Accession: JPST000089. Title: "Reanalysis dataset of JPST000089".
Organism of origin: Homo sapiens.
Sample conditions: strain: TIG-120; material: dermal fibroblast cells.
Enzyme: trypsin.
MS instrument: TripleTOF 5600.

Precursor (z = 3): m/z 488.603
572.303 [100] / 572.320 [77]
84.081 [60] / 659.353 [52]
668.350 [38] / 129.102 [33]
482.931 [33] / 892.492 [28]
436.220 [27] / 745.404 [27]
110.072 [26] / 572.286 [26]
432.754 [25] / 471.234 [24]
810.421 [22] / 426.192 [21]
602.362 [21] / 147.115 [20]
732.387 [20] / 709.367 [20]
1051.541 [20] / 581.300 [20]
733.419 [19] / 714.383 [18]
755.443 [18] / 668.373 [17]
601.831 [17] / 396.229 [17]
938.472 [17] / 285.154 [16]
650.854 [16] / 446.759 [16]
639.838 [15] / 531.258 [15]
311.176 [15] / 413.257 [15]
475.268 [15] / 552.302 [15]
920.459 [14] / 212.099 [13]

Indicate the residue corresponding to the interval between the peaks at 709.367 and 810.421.
Difference 101.054, in line with threonine (T) (residue mass 101.048).

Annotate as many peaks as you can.
  84.081 imm. K-NH3
  110.072 imm. H
  129.102 y1-H2O
  147.115 y1
  396.229 b4-NH3
  413.257 b4
  446.759 b8^2+
  482.931 p-NH3^3+
  552.302 b10^2+
  572.303 y5
  581.300 y10-H2O^2+
  601.831 b11^2+
  639.838 y11^2+
  659.353 b12^2+
  668.350 y12^2+
  709.367 y6
  755.443 b7
  810.421 y7
  892.492 b8
  920.459 y8-H2O
  938.472 y8
  1051.541 y9

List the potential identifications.
1) KGVQLQTHPNVDK: confident, 99%

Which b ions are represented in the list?
b4, b7, b8, b10, b11 and b12.